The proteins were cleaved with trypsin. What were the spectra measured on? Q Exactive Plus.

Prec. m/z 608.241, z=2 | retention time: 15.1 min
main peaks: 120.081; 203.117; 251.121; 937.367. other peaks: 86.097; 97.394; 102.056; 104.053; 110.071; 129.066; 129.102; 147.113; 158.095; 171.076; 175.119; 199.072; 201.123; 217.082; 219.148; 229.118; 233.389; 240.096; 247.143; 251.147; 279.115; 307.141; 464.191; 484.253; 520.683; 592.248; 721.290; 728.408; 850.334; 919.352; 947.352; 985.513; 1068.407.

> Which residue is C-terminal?
Arginine, R.

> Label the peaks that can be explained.
E immonium 102.06
M immonium 104.05
F immonium 120.08
y1 175.12
internal SE-H2O 199.07
internal SE 217.08
a2 251.12
b2 279.12
y3 464.19
y4 592.25
y5 721.29
y6 850.33
y7-H2O 919.35
y7 937.37
y8 1068.41

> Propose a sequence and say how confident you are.
1. FMSEEQC[Carbamidomethyl]ER | 99%